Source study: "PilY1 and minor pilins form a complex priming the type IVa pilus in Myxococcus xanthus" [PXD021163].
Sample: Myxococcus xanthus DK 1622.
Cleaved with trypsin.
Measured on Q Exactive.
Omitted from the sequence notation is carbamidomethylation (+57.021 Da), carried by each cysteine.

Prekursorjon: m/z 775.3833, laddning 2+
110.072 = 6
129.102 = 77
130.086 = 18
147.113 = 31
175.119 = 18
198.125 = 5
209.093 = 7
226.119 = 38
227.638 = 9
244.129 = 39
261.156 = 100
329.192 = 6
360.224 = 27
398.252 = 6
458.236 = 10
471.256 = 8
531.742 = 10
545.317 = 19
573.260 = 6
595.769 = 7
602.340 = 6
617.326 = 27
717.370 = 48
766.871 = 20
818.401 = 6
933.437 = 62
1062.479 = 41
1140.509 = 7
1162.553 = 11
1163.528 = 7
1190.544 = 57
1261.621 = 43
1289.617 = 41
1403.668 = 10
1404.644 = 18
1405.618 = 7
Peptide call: RQLFGDTDEQVNK - 0.99
PTMs: none
Theoretical neutral mass: 1548.7532 Da
Precursor mass error: -0.8 ppm
Cleavages seen: 10 of 12
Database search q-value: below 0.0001
Protein match: Triosephosphate isomerase (tpiA, Q1D8I9)
Residues: 104-116
Taxon: Myxococcus xanthus
Order not fixed by the main ion series: R1-L3
Fragment matches: {"y2": 261.156, "y1-H2O": 129.102, "b8": 933.437, "b10": 1190.544, "b6": 717.370, "a11": 1261.621, "b9": 1062.479, "b11": 1289.617, "y2-NH3": 244.129, "y1": 147.113, "y5": 617.326, "y3": 360.224, "p-NH3++": 766.871, "b4": 545.317, "y1-NH3": 130.086, "a10": 1162.553, "b12": 1403.668, "b9++": 531.742, "y4-NH3": 471.256, "b10++": 595.769, "b3": 398.252, "b5": 602.340, "b7": 818.401}